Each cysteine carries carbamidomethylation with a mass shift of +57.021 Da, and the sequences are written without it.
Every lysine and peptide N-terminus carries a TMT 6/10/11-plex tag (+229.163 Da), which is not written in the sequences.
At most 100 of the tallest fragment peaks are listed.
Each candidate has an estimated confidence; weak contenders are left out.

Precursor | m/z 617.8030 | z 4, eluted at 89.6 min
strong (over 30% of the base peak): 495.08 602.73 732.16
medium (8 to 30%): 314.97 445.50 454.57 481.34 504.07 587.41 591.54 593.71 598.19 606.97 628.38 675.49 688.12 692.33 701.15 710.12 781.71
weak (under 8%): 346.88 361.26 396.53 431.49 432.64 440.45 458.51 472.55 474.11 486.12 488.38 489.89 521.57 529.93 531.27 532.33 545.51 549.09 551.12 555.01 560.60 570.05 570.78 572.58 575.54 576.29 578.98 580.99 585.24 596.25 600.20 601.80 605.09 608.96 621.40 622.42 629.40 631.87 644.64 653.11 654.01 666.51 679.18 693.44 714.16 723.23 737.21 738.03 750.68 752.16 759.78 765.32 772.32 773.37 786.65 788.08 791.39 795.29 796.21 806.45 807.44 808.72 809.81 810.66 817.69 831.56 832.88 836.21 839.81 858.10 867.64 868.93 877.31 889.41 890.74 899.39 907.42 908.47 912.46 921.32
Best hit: no confident match
Measured neutral mass: 2467.183 Da

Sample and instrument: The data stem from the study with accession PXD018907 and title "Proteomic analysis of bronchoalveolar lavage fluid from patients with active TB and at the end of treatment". Organism: Homo sapiens. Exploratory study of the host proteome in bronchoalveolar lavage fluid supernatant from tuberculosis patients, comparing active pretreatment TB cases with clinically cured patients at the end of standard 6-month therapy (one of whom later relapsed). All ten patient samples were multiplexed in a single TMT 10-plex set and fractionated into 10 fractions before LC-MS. Conditions of this sample: material: bronchoalveolar lavage fluid supernatant; mixed groups: active TB pretreatment and end of treatment in one TMT set; extract: albumin and IgG depleted, C18 StageTip fractionated peptides; fraction: fraction 6. The proteins were cleaved with trypsin. Data were collected with CID fragmentation on Orbitrap Fusion Lumos. Fragment tolerance: 0.5 m/z.